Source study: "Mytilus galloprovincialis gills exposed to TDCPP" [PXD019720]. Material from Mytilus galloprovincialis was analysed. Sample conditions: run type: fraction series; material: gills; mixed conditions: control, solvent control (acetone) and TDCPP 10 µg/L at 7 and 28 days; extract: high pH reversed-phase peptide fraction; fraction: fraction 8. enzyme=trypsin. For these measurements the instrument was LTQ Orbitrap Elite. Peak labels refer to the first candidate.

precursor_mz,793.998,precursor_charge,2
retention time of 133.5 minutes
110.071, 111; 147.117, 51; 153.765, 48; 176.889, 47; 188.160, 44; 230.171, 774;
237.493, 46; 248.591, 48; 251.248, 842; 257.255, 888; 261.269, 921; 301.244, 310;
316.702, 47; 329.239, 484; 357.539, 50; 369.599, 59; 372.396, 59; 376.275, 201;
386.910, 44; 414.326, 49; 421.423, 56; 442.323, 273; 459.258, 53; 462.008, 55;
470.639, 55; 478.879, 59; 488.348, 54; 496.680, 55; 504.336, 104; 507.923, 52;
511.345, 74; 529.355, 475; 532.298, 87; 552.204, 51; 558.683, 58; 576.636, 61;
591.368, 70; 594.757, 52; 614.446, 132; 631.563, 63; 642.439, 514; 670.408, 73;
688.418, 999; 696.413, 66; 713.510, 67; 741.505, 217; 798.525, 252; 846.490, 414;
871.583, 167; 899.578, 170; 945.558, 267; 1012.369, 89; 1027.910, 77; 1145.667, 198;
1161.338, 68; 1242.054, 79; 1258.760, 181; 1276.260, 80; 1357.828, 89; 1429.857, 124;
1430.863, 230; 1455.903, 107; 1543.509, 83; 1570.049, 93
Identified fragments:
intact tag	230.171
a_1	301.244
b_1	329.239
y_1	376.275
a_2	414.326
b_2	442.323
y_2	504.336
b_3-H2O	511.345
b_3	529.355
y_3	591.368
a_4	614.446
b_4	642.439
y_4-H2O	670.408
y_4	688.418
a_5	713.510
b_5	741.505
b_6	798.525
y_6	846.490
a_7	871.583
b_7	899.578
y_7	945.558
y_9	1145.667
y_10	1258.760
Candidate: (+229.16)-VLSLVGTPSQK(+229.16)
Confidence in the match: 99%
Lower-ranked matches: none
Modifications: a TMT 6/10/11-plex tag on the N-terminus and a TMT 6/10/11-plex tag on K11
Chemical formula: C66[13C]8H129N15[15N]2O20
Theoretical neutral mass: 1585.9809 Da
Share of listed intensity explained: 55%
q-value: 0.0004
Neutral mass: 1585.981 Da
Order not fixed by the main ion series: none